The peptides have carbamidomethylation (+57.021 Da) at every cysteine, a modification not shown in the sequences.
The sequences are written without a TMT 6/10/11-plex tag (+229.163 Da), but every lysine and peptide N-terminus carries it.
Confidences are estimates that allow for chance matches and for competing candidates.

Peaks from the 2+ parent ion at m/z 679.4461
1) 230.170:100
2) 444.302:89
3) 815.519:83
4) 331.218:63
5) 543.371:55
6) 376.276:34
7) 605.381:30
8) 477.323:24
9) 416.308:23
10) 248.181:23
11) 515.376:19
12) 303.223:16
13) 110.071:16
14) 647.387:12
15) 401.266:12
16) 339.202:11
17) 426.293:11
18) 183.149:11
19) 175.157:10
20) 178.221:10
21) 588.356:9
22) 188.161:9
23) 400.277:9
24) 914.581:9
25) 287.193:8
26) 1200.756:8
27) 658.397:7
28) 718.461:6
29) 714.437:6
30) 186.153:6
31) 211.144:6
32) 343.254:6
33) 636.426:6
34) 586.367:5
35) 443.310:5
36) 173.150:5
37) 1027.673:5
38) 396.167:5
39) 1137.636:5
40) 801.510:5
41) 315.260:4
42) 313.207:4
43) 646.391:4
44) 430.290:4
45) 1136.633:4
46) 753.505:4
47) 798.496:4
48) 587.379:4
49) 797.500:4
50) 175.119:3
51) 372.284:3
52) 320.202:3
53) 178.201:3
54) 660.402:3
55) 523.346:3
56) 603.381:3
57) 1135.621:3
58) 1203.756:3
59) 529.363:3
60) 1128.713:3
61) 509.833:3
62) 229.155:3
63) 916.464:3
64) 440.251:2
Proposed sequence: TLVPIQTK (confidence 99%)
Modified residues: only the fixed ones
Elemental formula: C57[13C]8H114N12[15N]2O16
Theoretical neutral mass: 1356.8746 Da
Bond coverage: 7 of 7
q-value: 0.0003
Source protein: Xaa-Pro aminopeptidase 1 (Xpnpep1, Q6P1B1)
Residues: 563-570
Measured neutral mass: 1356.878 Da
Peptide ends: one end was not made by the enzyme
Residues the ladder does not order: none
Peak annotations:
  183.149 PI-CO internal
  211.144 PI internal
  230.170 tag ion
  303.223 a1
  331.218 b1
  339.202 PIQ internal
  376.276 y1
  416.308 a2
  426.293 b2-H2O
  440.251 PIQT internal
  444.302 b2
  477.323 y2
  515.376 a3
  543.371 b3
  588.356 y3-NH3
  605.381 y3
  718.461 y4
  753.505 b5
  798.496 y5-NH3
  815.519 y5
  914.581 y6
  1027.673 y7

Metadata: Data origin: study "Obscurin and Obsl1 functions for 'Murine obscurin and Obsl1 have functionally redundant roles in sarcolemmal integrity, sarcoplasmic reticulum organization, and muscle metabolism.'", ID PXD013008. Biological source: Mus musculus. Experimental condition: run type: fraction series; material: soleus muscle. The digest was prepared with trypsin. Acquisition: HCD on LTQ Orbitrap Elite.